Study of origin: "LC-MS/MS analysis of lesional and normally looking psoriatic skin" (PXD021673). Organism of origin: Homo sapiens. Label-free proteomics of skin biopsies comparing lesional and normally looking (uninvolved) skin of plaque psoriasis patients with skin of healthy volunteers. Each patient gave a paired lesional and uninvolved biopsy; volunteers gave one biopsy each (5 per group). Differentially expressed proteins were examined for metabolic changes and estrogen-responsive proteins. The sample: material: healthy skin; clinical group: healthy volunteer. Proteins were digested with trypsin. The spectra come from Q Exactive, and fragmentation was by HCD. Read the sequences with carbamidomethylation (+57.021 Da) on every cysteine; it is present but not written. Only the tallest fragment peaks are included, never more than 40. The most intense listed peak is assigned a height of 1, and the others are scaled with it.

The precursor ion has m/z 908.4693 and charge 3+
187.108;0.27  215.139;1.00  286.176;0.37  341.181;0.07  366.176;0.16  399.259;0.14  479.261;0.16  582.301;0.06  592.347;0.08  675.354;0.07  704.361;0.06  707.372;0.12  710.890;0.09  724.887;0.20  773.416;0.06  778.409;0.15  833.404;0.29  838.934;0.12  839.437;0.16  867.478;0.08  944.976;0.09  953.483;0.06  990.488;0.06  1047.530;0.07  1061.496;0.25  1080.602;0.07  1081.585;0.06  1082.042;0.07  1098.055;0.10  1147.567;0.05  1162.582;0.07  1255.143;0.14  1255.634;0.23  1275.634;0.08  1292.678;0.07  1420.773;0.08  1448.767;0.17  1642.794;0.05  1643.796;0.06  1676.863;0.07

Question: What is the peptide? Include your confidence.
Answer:
  SVVLMSHLGRPDGVPMPDKYSLEPV [near certain]

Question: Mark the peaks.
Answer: 215.139 is y2; 286.176 is b3; 187.108 is b2; 1255.634 is b23++ 13C; 724.887 is b14++; 1448.767 is b14; 839.437 is b16++ 13C; 399.259 is b4; 1255.143 is b23++; 838.934 is b16++; 944.976 is b18++; 867.478 is b8; 1275.634 is y11; 1420.773 is a14; 1047.530 is y9; 341.181 is int(PDK); 1292.678 is b12; 1676.863 is b16; 1080.602 is b10; 675.354 is b13++; 1082.042 is b20-NH3++; 1643.796 is y15; 773.416 is b15++; 704.361 is int(PDKYSL)

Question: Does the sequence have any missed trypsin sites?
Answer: The number of missed sites is 1: after K19.

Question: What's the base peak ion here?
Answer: The m/z 215.139 peak is y2, meaning the last 2 residues (PV), charge 1+.

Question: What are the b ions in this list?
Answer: b2, b3, b4, b8, b10, b12, b13, b14, b15, b16, b18 and b23.